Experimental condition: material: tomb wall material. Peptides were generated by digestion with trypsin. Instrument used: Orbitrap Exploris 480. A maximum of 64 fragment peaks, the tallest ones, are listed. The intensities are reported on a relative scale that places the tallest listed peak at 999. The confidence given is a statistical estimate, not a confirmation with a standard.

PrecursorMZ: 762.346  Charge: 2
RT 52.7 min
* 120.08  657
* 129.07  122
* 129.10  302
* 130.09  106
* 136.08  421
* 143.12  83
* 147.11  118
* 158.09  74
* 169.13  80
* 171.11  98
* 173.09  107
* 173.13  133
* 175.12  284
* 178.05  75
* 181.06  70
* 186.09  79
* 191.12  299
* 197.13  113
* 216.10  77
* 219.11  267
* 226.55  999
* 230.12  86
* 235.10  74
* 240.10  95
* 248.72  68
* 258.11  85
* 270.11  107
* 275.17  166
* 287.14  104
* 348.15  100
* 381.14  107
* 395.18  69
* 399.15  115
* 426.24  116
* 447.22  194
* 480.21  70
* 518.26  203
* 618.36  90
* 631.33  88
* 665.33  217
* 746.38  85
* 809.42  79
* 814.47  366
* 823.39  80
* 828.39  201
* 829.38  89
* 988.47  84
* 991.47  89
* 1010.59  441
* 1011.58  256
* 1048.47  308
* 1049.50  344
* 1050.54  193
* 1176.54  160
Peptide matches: {"FAEQGYFFSGDGAK": 0.99}
Modified residues: none; Calculated mass: 1522.6729 Da; Share of listed intensity explained: 36%; Cleavages seen: 8 of 13; Order not fixed by the main ion series: F1-A2, F7-S9, G10-D11, G12-A13
Assigned peaks:
* 120.08  657 "imm(F)"
* 129.07  122 "?"
* 129.10  302 "y1-H2O"
* 130.09  106 "y1-NH3"
* 136.08  421 "imm(Y)"
* 143.12  83 "?"
* 147.11  118 "y1"
* 158.09  74 "?"
* 169.13  80 "?"
* 171.11  98 "?"
* 173.09  107 "?"
* 173.13  133 "?"
* 175.12  284 "?"
* 178.05  75 "?"
* 181.06  70 "?"
* 186.09  79 "?"
* 191.12  299 "a2"
* 197.13  113 "?"
* 216.10  77 "?"
* 219.11  267 "b2"
* 226.55  999 "?"
* 230.12  86 "?"
* 235.10  74 "?"
* 240.10  95 "?"
* 248.72  68 "?"
* 258.11  85 "?"
* 270.11  107 "?"
* 275.17  166 "y3"
* 287.14  104 "?"
* 348.15  100 "b3"
* 381.14  107 "?"
* 395.18  69 "?"
* 399.15  115 "?"
* 426.24  116 "?"
* 447.22  194 "y5"
* 480.21  70 "?"
* 518.26  203 "?"
* 618.36  90 "?"
* 631.33  88 "?"
* 665.33  217 "?"
* 746.38  85 "?"
* 809.42  79 "?"
* 814.47  366 "?"
* 823.39  80 "?"
* 828.39  201 "y8"
* 829.38  89 "?"
* 988.47  84 "?"
* 991.47  89 "y9"
* 1010.59  441 "?"
* 1011.58  256 "?"
* 1048.47  308 "y10"
* 1049.50  344 "?"
* 1050.54  193 "?"
* 1176.54  160 "y11"